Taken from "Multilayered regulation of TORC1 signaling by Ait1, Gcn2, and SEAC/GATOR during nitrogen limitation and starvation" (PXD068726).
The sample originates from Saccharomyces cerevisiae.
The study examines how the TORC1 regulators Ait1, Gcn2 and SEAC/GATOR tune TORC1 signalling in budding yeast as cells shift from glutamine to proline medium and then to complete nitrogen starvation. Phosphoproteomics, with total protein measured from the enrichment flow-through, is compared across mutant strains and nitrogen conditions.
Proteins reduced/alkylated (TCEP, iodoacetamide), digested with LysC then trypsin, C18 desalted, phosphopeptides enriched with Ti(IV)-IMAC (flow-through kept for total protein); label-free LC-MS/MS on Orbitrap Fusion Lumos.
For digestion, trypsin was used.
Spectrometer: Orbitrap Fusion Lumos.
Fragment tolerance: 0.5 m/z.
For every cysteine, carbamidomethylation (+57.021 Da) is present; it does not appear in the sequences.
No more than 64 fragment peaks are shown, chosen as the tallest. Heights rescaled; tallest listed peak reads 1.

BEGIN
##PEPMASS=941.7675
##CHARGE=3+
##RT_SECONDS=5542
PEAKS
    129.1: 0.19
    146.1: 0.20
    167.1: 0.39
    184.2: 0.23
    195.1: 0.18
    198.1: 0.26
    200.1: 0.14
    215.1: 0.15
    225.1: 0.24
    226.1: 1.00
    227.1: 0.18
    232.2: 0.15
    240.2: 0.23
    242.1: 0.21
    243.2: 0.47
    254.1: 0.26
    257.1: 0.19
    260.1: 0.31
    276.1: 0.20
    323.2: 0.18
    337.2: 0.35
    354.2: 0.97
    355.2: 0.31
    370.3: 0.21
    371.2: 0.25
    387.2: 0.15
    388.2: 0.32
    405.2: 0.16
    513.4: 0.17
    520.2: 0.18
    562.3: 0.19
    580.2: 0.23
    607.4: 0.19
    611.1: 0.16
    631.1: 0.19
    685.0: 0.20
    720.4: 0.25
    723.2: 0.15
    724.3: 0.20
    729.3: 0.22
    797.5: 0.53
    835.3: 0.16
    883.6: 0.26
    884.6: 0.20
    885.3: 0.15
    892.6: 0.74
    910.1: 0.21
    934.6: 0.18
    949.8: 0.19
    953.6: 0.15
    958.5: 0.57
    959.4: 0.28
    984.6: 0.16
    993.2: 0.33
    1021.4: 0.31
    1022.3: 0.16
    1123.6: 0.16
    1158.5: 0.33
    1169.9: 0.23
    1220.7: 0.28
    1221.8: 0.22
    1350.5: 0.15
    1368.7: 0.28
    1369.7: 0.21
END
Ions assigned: [(129.1, "y_1-H2O"), (232.2, "a_2"), (242.1, "b_2-H2O"), (243.2, "b_4 2+ or b_2-NH3"), (260.1, "b_2"), (276.1, "y_2"), (370.3, "b_3-H2O"), (371.2, "b_3-NH3 or b_6 2+"), (387.2, "y_3-H2O"), (388.2, "b_3"), (405.2, "y_3"), (520.2, "y_4"), (607.4, "y_5 or y_16 3+"), (685.0, "y_12 2+"), (720.4, "y_6"), (724.3, "b_6-NH3"), (797.5, "y_14 2+"), (835.3, "y_7"), (910.1, "y_16 2+"), (934.6, "y_8"), (984.6, "y_17-H2O 2+"), (993.2, "y_18-H3PO4 2+ or y_17 2+"), (1021.4, "y_9"), (1022.3, "y_9 M+1"), (1158.5, "y_10"), (1169.9, "y_21-H3PO4 2+ or y_20 2+"), (1368.7, "y_12"), (1369.7, "y_12 M+1")]
Interpretation: QMQPQQPS[Phospho]PQPQPIHSVDLSDEEK
How sure: 99%
PTMs: phosphorylation on S8 | Calculated mass: 2822.2582 Da | Error: +7.9 ppm | Bonds covered: 13 of 23